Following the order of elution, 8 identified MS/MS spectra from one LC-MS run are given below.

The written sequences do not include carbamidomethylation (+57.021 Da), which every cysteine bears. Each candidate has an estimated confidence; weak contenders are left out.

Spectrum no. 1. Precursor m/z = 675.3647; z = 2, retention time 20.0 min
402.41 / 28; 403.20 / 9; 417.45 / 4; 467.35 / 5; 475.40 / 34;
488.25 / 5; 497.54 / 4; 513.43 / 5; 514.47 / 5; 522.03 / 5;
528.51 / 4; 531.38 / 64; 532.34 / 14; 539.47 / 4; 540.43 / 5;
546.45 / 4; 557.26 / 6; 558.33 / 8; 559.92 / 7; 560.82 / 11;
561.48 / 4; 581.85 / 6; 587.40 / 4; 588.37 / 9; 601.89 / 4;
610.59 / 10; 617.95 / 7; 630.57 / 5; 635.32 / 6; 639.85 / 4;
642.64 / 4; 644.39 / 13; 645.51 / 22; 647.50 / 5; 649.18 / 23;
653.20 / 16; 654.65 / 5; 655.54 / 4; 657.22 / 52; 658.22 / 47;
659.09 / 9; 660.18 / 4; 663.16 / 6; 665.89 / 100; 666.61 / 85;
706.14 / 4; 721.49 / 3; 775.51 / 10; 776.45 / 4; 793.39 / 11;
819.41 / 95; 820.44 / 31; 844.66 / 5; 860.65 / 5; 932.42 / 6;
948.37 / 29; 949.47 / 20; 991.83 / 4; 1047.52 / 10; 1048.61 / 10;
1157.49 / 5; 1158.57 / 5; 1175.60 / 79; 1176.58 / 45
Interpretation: LGTERFDEVKR
Estimated confidence: secure, 99%
Theoretical neutral mass: 1348.7099 Da | Neutral mass: 1348.715 Da | Residues the ladder does not order: L1-E4, F6-D7
Explained peaks:
402.41 / 28 <y3>; 403.20 / 9 <unknown>; 417.45 / 4 <unknown>; 467.35 / 5 <unknown>; 475.40 / 34 <y7^2>;
488.25 / 5 <unknown>; 497.54 / 4 <unknown>; 513.43 / 5 <unknown>; 514.47 / 5 <unknown>; 522.03 / 5 <unknown>;
528.51 / 4 <unknown>; 531.38 / 64 <y4>; 532.34 / 14 <y4 M+1>; 539.47 / 4 <unknown>; 540.43 / 5 <unknown>;
546.45 / 4 <unknown>; 557.26 / 6 <b5>; 558.33 / 8 <unknown>; 559.92 / 7 <unknown>; 560.82 / 11 <unknown>;
561.48 / 4 <unknown>; 581.85 / 6 <unknown>; 587.40 / 4 <unknown>; 588.37 / 9 <b10^2>; 601.89 / 4 <unknown>;
610.59 / 10 <unknown>; 617.95 / 7 <unknown>; 630.57 / 5 <unknown>; 635.32 / 6 <unknown>; 639.85 / 4 <unknown>;
642.64 / 4 <unknown>; 644.39 / 13 <unknown>; 645.51 / 22 <unknown>; 647.50 / 5 <unknown>; 649.18 / 23 <unknown>;
653.20 / 16 <unknown>; 654.65 / 5 <unknown>; 655.54 / 4 <unknown>; 657.22 / 52 <unknown>; 658.22 / 47 <unknown>;
659.09 / 9 <unknown>; 660.18 / 4 <unknown>; 663.16 / 6 <unknown>; 665.89 / 100 <precursor-H2O^2>; 666.61 / 85 <unknown>;
706.14 / 4 <unknown>; 721.49 / 3 <unknown>; 775.51 / 10 <y6-H2O>; 776.45 / 4 <unknown>; 793.39 / 11 <y6>;
819.41 / 95 <b7>; 820.44 / 31 <b7 M+1>; 844.66 / 5 <unknown>; 860.65 / 5 <unknown>; 932.42 / 6 <y7-NH3>;
948.37 / 29 <b8>; 949.47 / 20 <unknown>; 991.83 / 4 <unknown>; 1047.52 / 10 <b9>; 1048.61 / 10 <unknown>;
1157.49 / 5 <unknown>; 1158.57 / 5 <unknown>; 1175.60 / 79 <b10>; 1176.58 / 45 <b10 M+1>

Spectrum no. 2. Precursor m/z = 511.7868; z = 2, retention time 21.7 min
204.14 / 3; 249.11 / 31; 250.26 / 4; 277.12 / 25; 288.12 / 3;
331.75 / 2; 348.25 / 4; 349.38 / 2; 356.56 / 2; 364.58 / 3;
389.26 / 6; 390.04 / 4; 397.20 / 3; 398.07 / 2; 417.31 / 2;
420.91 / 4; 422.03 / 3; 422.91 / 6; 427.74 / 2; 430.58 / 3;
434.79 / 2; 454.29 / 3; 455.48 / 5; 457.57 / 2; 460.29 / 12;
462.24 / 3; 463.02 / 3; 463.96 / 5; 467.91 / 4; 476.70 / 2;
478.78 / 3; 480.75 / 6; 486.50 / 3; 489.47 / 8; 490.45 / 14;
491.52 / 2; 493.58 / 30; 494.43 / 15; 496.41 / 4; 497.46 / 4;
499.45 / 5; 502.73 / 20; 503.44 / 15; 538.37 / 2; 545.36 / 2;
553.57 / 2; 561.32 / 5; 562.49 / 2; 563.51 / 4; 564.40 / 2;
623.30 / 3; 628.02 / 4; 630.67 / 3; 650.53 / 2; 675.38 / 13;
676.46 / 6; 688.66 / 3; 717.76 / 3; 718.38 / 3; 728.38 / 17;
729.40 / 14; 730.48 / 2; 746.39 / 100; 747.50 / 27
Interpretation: YIANTATLR
Estimated confidence: secure, 99%
Theoretical neutral mass: 1021.5556 Da | Neutral mass: 1021.559 Da | Residues the ladder does not order: Y1-I2, L8-R9
Explained peaks:
204.14 / 3 <unknown>; 249.11 / 31 <a2>; 250.26 / 4 <unknown>; 277.12 / 25 <b2>; 288.12 / 3 <y2>;
331.75 / 2 <unknown>; 348.25 / 4 <b3>; 349.38 / 2 <unknown>; 356.56 / 2 <unknown>; 364.58 / 3 <unknown>;
389.26 / 6 <y3>; 390.04 / 4 <unknown>; 397.20 / 3 <unknown>; 398.07 / 2 <unknown>; 417.31 / 2 <unknown>;
420.91 / 4 <unknown>; 422.03 / 3 <unknown>; 422.91 / 6 <unknown>; 427.74 / 2 <unknown>; 430.58 / 3 <unknown>;
434.79 / 2 <unknown>; 454.29 / 3 <unknown>; 455.48 / 5 <unknown>; 457.57 / 2 <unknown>; 460.29 / 12 <y4>;
462.24 / 3 <b4>; 463.02 / 3 <unknown>; 463.96 / 5 <unknown>; 467.91 / 4 <unknown>; 476.70 / 2 <unknown>;
478.78 / 3 <unknown>; 480.75 / 6 <unknown>; 486.50 / 3 <unknown>; 489.47 / 8 <unknown>; 490.45 / 14 <unknown>;
491.52 / 2 <unknown>; 493.58 / 30 <unknown>; 494.43 / 15 <unknown>; 496.41 / 4 <unknown>; 497.46 / 4 <unknown>;
499.45 / 5 <unknown>; 502.73 / 20 <precursor-H2O^2>; 503.44 / 15 <unknown>; 538.37 / 2 <unknown>; 545.36 / 2 <b5-H2O>;
553.57 / 2 <unknown>; 561.32 / 5 <y5>; 562.49 / 2 <y5 M+1>; 563.51 / 4 <unknown>; 564.40 / 2 <unknown>;
623.30 / 3 <unknown>; 628.02 / 4 <unknown>; 630.67 / 3 <unknown>; 650.53 / 2 <unknown>; 675.38 / 13 <y6>;
676.46 / 6 <y6 M+1>; 688.66 / 3 <unknown>; 717.76 / 3 <unknown>; 718.38 / 3 <b7-NH3>; 728.38 / 17 <y7-H2O>;
729.40 / 14 <unknown>; 730.48 / 2 <unknown>; 746.39 / 100 <y7>; 747.50 / 27 <y7 M+1>

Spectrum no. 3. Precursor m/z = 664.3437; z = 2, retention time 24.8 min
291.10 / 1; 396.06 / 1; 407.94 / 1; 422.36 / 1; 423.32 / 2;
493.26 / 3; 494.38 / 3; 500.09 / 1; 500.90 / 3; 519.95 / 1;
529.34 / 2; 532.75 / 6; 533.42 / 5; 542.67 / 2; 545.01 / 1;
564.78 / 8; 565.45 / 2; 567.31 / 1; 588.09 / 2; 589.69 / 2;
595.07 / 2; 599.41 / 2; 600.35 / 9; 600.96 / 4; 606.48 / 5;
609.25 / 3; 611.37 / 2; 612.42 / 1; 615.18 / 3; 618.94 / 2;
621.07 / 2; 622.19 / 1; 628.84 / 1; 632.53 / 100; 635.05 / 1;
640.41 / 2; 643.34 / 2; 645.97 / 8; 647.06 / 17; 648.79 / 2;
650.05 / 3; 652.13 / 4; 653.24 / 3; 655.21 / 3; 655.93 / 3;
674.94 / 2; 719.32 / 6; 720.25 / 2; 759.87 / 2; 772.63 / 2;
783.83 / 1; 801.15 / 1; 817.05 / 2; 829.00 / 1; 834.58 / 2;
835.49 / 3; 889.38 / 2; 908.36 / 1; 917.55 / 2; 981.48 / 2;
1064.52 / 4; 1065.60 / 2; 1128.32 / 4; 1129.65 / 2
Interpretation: AQFM(ox)DIIAM(ox)KK
Estimated confidence: probable, 90%
Theoretical neutral mass: 1326.6676 Da | Neutral mass: 1326.673 Da | Residues the ladder does not order: A1-Q2, A8-K11
Explained peaks:
291.10 / 1 <unknown>; 396.06 / 1 <unknown>; 407.94 / 1 <unknown>; 422.36 / 1 <unknown>; 423.32 / 2 <unknown>;
493.26 / 3 <y4>; 494.38 / 3 <b4>; 500.09 / 1 <unknown>; 500.90 / 3 <unknown>; 519.95 / 1 <unknown>;
529.34 / 2 <unknown>; 532.75 / 6 <unknown>; 533.42 / 5 <unknown>; 542.67 / 2 <unknown>; 545.01 / 1 <unknown>;
564.78 / 8 <y9^2>; 565.45 / 2 <unknown>; 567.31 / 1 <unknown>; 588.09 / 2 <unknown>; 589.69 / 2 <unknown>;
595.07 / 2 <unknown>; 599.41 / 2 <unknown>; 600.35 / 9 <unknown>; 600.96 / 4 <unknown>; 606.48 / 5 <y5>;
609.25 / 3 <b5>; 611.37 / 2 <unknown>; 612.42 / 1 <unknown>; 615.18 / 3 <unknown>; 618.94 / 2 <unknown>;
621.07 / 2 <unknown>; 622.19 / 1 <unknown>; 628.84 / 1 <unknown>; 632.53 / 100 <unknown>; 635.05 / 1 <unknown>;
640.41 / 2 <unknown>; 643.34 / 2 <unknown>; 645.97 / 8 <unknown>; 647.06 / 17 <unknown>; 648.79 / 2 <unknown>;
650.05 / 3 <unknown>; 652.13 / 4 <unknown>; 653.24 / 3 <unknown>; 655.21 / 3 <unknown>; 655.93 / 3 <unknown>;
674.94 / 2 <unknown>; 719.32 / 6 <y6>; 720.25 / 2 <y6 M+1>; 759.87 / 2 <unknown>; 772.63 / 2 <unknown>;
783.83 / 1 <unknown>; 801.15 / 1 <unknown>; 817.05 / 2 <unknown>; 829.00 / 1 <unknown>; 834.58 / 2 <unknown>;
835.49 / 3 <b7>; 889.38 / 2 <b8-NH3>; 908.36 / 1 <unknown>; 917.55 / 2 <unknown>; 981.48 / 2 <y8>;
1064.52 / 4 <unknown>; 1065.60 / 2 <unknown>; 1128.32 / 4 <unknown>; 1129.65 / 2 <unknown>

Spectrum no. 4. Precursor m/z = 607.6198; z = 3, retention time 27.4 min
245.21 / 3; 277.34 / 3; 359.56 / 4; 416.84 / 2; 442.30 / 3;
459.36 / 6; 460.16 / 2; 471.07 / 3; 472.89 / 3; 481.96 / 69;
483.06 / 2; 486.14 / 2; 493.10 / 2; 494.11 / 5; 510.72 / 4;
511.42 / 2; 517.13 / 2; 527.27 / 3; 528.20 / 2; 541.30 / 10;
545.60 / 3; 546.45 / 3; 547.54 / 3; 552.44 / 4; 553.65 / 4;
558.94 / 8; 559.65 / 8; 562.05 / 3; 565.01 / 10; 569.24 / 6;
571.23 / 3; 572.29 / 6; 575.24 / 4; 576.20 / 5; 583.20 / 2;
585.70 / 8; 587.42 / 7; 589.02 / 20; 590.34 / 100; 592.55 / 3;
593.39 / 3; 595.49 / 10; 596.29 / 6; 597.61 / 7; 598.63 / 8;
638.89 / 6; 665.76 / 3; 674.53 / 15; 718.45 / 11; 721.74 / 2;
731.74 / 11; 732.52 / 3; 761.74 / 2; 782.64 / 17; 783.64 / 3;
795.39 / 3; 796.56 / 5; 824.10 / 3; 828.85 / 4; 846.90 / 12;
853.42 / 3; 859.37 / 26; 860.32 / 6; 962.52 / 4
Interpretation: GAETDAAKDPFVCFHR
Estimated confidence: secure, 99%
Theoretical neutral mass: 1819.8312 Da | Neutral mass: 1819.838 Da | Residues the ladder does not order: A6-D9, P10-F11, V12-C13, F14-R16
Explained peaks:
245.21 / 3 <unknown>; 277.34 / 3 <unknown>; 359.56 / 4 <unknown>; 416.84 / 2 <unknown>; 442.30 / 3 <unknown>;
459.36 / 6 <y3>; 460.16 / 2 <unknown>; 471.07 / 3 <unknown>; 472.89 / 3 <unknown>; 481.96 / 69 <y7^2>;
483.06 / 2 <unknown>; 486.14 / 2 <unknown>; 493.10 / 2 <unknown>; 494.11 / 5 <unknown>; 510.72 / 4 <unknown>;
511.42 / 2 <unknown>; 517.13 / 2 <unknown>; 527.27 / 3 <unknown>; 528.20 / 2 <unknown>; 541.30 / 10 <unknown>;
545.60 / 3 <unknown>; 546.45 / 3 <unknown>; 547.54 / 3 <unknown>; 552.44 / 4 <unknown>; 553.65 / 4 <unknown>;
558.94 / 8 <unknown>; 559.65 / 8 <unknown>; 562.05 / 3 <unknown>; 565.01 / 10 <y14^3>; 569.24 / 6 <unknown>;
571.23 / 3 <unknown>; 572.29 / 6 <unknown>; 575.24 / 4 <unknown>; 576.20 / 5 <unknown>; 583.20 / 2 <unknown>;
585.70 / 8 <unknown>; 587.42 / 7 <unknown>; 589.02 / 20 <y15^3>; 590.34 / 100 <unknown>; 592.55 / 3 <unknown>;
593.39 / 3 <unknown>; 595.49 / 10 <unknown>; 596.29 / 6 <unknown>; 597.61 / 7 <unknown>; 598.63 / 8 <unknown>;
638.89 / 6 <unknown>; 665.76 / 3 <unknown>; 674.53 / 15 <y11^2>; 718.45 / 11 <y5>; 721.74 / 2 <unknown>;
731.74 / 11 <y12^2>; 732.52 / 3 <unknown>; 761.74 / 2 <unknown>; 782.64 / 17 <y13^2>; 783.64 / 3 <unknown>;
795.39 / 3 <unknown>; 796.56 / 5 <unknown>; 824.10 / 3 <unknown>; 828.85 / 4 <unknown>; 846.90 / 12 <y14^2>;
853.42 / 3 <unknown>; 859.37 / 26 <b9>; 860.32 / 6 <b9 M+1>; 962.52 / 4 <y7>

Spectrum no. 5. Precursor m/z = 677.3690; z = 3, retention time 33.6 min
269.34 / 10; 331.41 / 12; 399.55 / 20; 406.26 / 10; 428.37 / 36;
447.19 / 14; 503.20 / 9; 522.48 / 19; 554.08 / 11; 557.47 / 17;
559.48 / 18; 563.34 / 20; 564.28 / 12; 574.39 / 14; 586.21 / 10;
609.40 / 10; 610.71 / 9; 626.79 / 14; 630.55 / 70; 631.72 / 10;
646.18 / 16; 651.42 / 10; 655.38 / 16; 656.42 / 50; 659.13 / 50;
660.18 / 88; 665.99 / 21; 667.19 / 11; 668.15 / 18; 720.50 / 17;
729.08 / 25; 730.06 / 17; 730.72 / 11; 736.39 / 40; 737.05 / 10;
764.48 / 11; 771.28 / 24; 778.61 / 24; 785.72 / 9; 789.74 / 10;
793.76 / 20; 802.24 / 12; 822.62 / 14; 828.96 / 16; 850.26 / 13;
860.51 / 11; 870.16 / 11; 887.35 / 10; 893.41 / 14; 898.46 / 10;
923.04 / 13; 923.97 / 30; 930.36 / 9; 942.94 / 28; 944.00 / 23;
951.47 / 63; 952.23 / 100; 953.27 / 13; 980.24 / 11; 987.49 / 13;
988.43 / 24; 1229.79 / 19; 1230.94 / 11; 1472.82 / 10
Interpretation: KGMELPDSELEKVVSLQK
Estimated confidence: secure, 99%
Theoretical neutral mass: 2029.0765 Da | Neutral mass: 2029.085 Da | Residues the ladder does not order: M3-L5, S8-E9, L10-E11, K12-V13, S15-K18
Explained peaks:
269.34 / 10 <unknown>; 331.41 / 12 <unknown>; 399.55 / 20 <unknown>; 406.26 / 10 <unknown>; 428.37 / 36 <b4-H2O>;
447.19 / 14 <unknown>; 503.20 / 9 <unknown>; 522.48 / 19 <y9^2>; 554.08 / 11 <unknown>; 557.47 / 17 <y5-NH3>;
559.48 / 18 <b5>; 563.34 / 20 <unknown>; 564.28 / 12 <unknown>; 574.39 / 14 <y5>; 586.21 / 10 <unknown>;
609.40 / 10 <unknown>; 610.71 / 9 <unknown>; 626.79 / 14 <unknown>; 630.55 / 70 <y11^2>; 631.72 / 10 <unknown>;
646.18 / 16 <unknown>; 651.42 / 10 <unknown>; 655.38 / 16 <unknown>; 656.42 / 50 <b6>; 659.13 / 50 <unknown>;
660.18 / 88 <unknown>; 665.99 / 21 <unknown>; 667.19 / 11 <unknown>; 668.15 / 18 <unknown>; 720.50 / 17 <unknown>;
729.08 / 25 <b13^2>; 730.06 / 17 <unknown>; 730.72 / 11 <unknown>; 736.39 / 40 <y13^2>; 737.05 / 10 <unknown>;
764.48 / 11 <unknown>; 771.28 / 24 <b7>; 778.61 / 24 <b14^2>; 785.72 / 9 <unknown>; 789.74 / 10 <unknown>;
793.76 / 20 <unknown>; 802.24 / 12 <unknown>; 822.62 / 14 <unknown>; 828.96 / 16 <unknown>; 850.26 / 13 <unknown>;
860.51 / 11 <unknown>; 870.16 / 11 <unknown>; 887.35 / 10 <unknown>; 893.41 / 14 <unknown>; 898.46 / 10 <unknown>;
923.04 / 13 <y16^2>; 923.97 / 30 <unknown>; 930.36 / 9 <unknown>; 942.94 / 28 <b17^2 or y17-H2O^2>; 944.00 / 23 <unknown>;
951.47 / 63 <y17^2>; 952.23 / 100 <unknown>; 953.27 / 13 <unknown>; 980.24 / 11 <unknown>; 987.49 / 13 <b9>;
988.43 / 24 <unknown>; 1229.79 / 19 <b11>; 1230.94 / 11 <b11 M+1>; 1472.82 / 10 <unknown>

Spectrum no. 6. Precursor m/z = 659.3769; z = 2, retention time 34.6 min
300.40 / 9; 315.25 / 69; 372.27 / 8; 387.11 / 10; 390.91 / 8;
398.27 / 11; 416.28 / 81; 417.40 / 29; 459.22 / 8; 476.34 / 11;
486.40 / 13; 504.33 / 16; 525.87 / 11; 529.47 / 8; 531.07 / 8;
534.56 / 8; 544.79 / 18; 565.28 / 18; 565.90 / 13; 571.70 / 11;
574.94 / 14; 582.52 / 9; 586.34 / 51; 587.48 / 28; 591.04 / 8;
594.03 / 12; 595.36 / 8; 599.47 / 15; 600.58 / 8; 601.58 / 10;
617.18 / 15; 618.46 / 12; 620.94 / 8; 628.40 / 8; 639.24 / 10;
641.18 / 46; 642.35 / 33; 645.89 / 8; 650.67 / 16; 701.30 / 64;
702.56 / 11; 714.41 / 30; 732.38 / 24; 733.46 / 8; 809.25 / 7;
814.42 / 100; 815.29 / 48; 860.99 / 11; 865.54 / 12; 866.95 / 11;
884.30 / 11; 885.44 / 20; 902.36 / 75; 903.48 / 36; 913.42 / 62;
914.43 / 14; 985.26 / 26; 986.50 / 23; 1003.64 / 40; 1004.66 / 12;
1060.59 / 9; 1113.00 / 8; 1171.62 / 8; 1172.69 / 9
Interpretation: LGSFVLDGITPAK
Estimated confidence: secure, 99%
Theoretical neutral mass: 1316.7340 Da | Neutral mass: 1316.739 Da | Residues the ladder does not order: L1-S3, P11-A12
Explained peaks:
300.40 / 9 <unknown>; 315.25 / 69 <y3>; 372.27 / 8 <unknown>; 387.11 / 10 <b4-H2O>; 390.91 / 8 <unknown>;
398.27 / 11 <y4-H2O>; 416.28 / 81 <y4>; 417.40 / 29 <y4 M+1>; 459.22 / 8 <unknown>; 476.34 / 11 <a5>;
486.40 / 13 <b5-H2O>; 504.33 / 16 <b5>; 525.87 / 11 <unknown>; 529.47 / 8 <y5>; 531.07 / 8 <y10^2>;
534.56 / 8 <unknown>; 544.79 / 18 <unknown>; 565.28 / 18 <unknown>; 565.90 / 13 <unknown>; 571.70 / 11 <unknown>;
574.94 / 14 <unknown>; 582.52 / 9 <unknown>; 586.34 / 51 <y6>; 587.48 / 28 <unknown>; 591.04 / 8 <unknown>;
594.03 / 12 <unknown>; 595.36 / 8 <unknown>; 599.47 / 15 <b6-H2O>; 600.58 / 8 <b6-H2O M+1>; 601.58 / 10 <unknown>;
617.18 / 15 <b6>; 618.46 / 12 <unknown>; 620.94 / 8 <unknown>; 628.40 / 8 <unknown>; 639.24 / 10 <unknown>;
641.18 / 46 <unknown>; 642.35 / 33 <unknown>; 645.89 / 8 <unknown>; 650.67 / 16 <precursor-H2O^2>; 701.30 / 64 <y7>;
702.56 / 11 <unknown>; 714.41 / 30 <b7-H2O>; 732.38 / 24 <b7>; 733.46 / 8 <b7 M+1>; 809.25 / 7 <unknown>;
814.42 / 100 <y8>; 815.29 / 48 <y8 M+1>; 860.99 / 11 <unknown>; 865.54 / 12 <unknown>; 866.95 / 11 <unknown>;
884.30 / 11 <unknown>; 885.44 / 20 <unknown>; 902.36 / 75 <b9>; 903.48 / 36 <b9 M+1>; 913.42 / 62 <y9>;
914.43 / 14 <y9 M+1>; 985.26 / 26 <unknown>; 986.50 / 23 <unknown>; 1003.64 / 40 <b10>; 1004.66 / 12 <b10 M+1>;
1060.59 / 9 <y10>; 1113.00 / 8 <unknown>; 1171.62 / 8 <b12>; 1172.69 / 9 <unknown>

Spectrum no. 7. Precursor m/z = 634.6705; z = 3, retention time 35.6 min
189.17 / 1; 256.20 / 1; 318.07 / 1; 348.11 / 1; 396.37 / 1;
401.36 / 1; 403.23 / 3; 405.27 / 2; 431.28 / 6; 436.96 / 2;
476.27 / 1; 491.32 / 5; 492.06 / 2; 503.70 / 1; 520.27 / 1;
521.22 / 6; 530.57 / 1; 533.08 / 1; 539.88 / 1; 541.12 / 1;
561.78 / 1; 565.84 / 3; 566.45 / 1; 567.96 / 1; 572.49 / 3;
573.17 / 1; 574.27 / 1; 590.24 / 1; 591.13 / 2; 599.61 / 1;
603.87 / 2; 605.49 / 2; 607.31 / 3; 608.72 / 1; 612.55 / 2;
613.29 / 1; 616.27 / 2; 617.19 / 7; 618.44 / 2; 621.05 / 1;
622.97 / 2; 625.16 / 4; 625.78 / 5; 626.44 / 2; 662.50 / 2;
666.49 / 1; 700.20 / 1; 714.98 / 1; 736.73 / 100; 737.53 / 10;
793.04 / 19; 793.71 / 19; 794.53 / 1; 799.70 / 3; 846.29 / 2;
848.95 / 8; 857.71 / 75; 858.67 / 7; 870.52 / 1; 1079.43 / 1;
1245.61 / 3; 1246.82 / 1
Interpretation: GMELPDSELEKVVSLQK
Estimated confidence: probable, 90%
Theoretical neutral mass: 1900.9816 Da | Neutral mass: 1900.990 Da | Residues the ladder does not order: G1-M2, P5-K17
Explained peaks:
189.17 / 1 <unknown>; 256.20 / 1 <unknown>; 318.07 / 1 <unknown>; 348.11 / 1 <unknown>; 396.37 / 1 <unknown>;
401.36 / 1 <unknown>; 403.23 / 3 <a4>; 405.27 / 2 <unknown>; 431.28 / 6 <b4>; 436.96 / 2 <unknown>;
476.27 / 1 <unknown>; 491.32 / 5 <y13^3>; 492.06 / 2 <unknown>; 503.70 / 1 <unknown>; 520.27 / 1 <unknown>;
521.22 / 6 <unknown>; 530.57 / 1 <unknown>; 533.08 / 1 <unknown>; 539.88 / 1 <unknown>; 541.12 / 1 <unknown>;
561.78 / 1 <unknown>; 565.84 / 3 <unknown>; 566.45 / 1 <unknown>; 567.96 / 1 <unknown>; 572.49 / 3 <unknown>;
573.17 / 1 <unknown>; 574.27 / 1 <unknown>; 590.24 / 1 <unknown>; 591.13 / 2 <unknown>; 599.61 / 1 <unknown>;
603.87 / 2 <unknown>; 605.49 / 2 <unknown>; 607.31 / 3 <unknown>; 608.72 / 1 <unknown>; 612.55 / 2 <unknown>;
613.29 / 1 <unknown>; 616.27 / 2 <unknown>; 617.19 / 7 <unknown>; 618.44 / 2 <unknown>; 621.05 / 1 <unknown>;
622.97 / 2 <unknown>; 625.16 / 4 <b6-H2O>; 625.78 / 5 <unknown>; 626.44 / 2 <unknown>; 662.50 / 2 <unknown>;
666.49 / 1 <unknown>; 700.20 / 1 <unknown>; 714.98 / 1 <unknown>; 736.73 / 100 <y13^2>; 737.53 / 10 <unknown>;
793.04 / 19 <y14^2>; 793.71 / 19 <unknown>; 794.53 / 1 <unknown>; 799.70 / 3 <unknown>; 846.29 / 2 <unknown>;
848.95 / 8 <y15-NH3^2 or y15-H2O^2>; 857.71 / 75 <y15^2>; 858.67 / 7 <unknown>; 870.52 / 1 <unknown>; 1079.43 / 1 <unknown>;
1245.61 / 3 <unknown>; 1246.82 / 1 <unknown>

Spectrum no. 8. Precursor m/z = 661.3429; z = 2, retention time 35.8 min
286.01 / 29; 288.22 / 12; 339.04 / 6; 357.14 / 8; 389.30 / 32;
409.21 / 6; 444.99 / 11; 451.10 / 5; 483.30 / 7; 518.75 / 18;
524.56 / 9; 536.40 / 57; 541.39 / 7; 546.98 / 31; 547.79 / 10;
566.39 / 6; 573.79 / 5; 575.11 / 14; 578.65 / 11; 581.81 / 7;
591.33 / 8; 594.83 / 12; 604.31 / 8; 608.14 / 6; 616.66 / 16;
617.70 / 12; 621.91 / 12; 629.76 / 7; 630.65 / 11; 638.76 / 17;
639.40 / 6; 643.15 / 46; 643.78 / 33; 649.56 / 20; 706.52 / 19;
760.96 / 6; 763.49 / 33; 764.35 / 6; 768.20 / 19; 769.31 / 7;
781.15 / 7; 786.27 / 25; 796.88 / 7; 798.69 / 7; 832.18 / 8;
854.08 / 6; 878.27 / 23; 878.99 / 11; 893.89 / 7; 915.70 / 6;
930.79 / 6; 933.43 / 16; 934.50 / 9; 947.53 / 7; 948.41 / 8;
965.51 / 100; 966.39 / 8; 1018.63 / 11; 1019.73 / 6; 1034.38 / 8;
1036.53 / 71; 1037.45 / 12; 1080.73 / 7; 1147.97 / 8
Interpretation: DGLASDGGLFTLR
Estimated confidence: secure, 99%
Theoretical neutral mass: 1320.6674 Da | Neutral mass: 1320.671 Da | Residues the ladder does not order: D1-L3, L12-R13
Explained peaks:
286.01 / 29 <b3>; 288.22 / 12 <y2>; 339.04 / 6 <b4-H2O>; 357.14 / 8 <b4>; 389.30 / 32 <y3>;
409.21 / 6 <unknown>; 444.99 / 11 <unknown>; 451.10 / 5 <unknown>; 483.30 / 7 <y9^2>; 518.75 / 18 <y10^2>;
524.56 / 9 <unknown>; 536.40 / 57 <y4>; 541.39 / 7 <b6-H2O>; 546.98 / 31 <unknown>; 547.79 / 10 <unknown>;
566.39 / 6 <unknown>; 573.79 / 5 <unknown>; 575.11 / 14 <unknown>; 578.65 / 11 <unknown>; 581.81 / 7 <unknown>;
591.33 / 8 <unknown>; 594.83 / 12 <unknown>; 604.31 / 8 <unknown>; 608.14 / 6 <unknown>; 616.66 / 16 <unknown>;
617.70 / 12 <unknown>; 621.91 / 12 <unknown>; 629.76 / 7 <unknown>; 630.65 / 11 <unknown>; 638.76 / 17 <unknown>;
639.40 / 6 <unknown>; 643.15 / 46 <unknown>; 643.78 / 33 <unknown>; 649.56 / 20 <y5>; 706.52 / 19 <y6>;
760.96 / 6 <unknown>; 763.49 / 33 <y7>; 764.35 / 6 <y7 M+1>; 768.20 / 19 <unknown>; 769.31 / 7 <unknown>;
781.15 / 7 <unknown>; 786.27 / 25 <b9>; 796.88 / 7 <unknown>; 798.69 / 7 <unknown>; 832.18 / 8 <unknown>;
854.08 / 6 <unknown>; 878.27 / 23 <y8>; 878.99 / 11 <unknown>; 893.89 / 7 <unknown>; 915.70 / 6 <unknown>;
930.79 / 6 <unknown>; 933.43 / 16 <b10>; 934.50 / 9 <b10 M+1>; 947.53 / 7 <y9-H2O>; 948.41 / 8 <y9-NH3>;
965.51 / 100 <y9>; 966.39 / 8 <y9 M+1>; 1018.63 / 11 <y10-H2O>; 1019.73 / 6 <y10-H2O M+1>; 1034.38 / 8 <b11>;
1036.53 / 71 <y10>; 1037.45 / 12 <y10 M+1>; 1080.73 / 7 <unknown>; 1147.97 / 8 <unknown>

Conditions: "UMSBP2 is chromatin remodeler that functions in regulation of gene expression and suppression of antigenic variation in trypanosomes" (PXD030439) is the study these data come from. Sample: Trypanosoma brucei. The study examines whether the Trypanosoma brucei zinc-finger protein UMSBP2 acts as a chromatin remodeler. Proteins binding UMSBP2 were captured from cell lysate on an affinity column carrying UMSBP2, eluted with high salt, separated by SDS-PAGE, and gel bands were identified by LC-MS/MS. Recorded for this sample: material: cell lysate; treatment: affinity pull-down with TbUMSBP2 bait; extract: high-salt eluate, SDS-PAGE gel band, tryptic digest. Digestion enzyme: trypsin. Acquired on LTQ Orbitrap with CID. Fragment masses are of low resolution, good to about 0.5 m/z.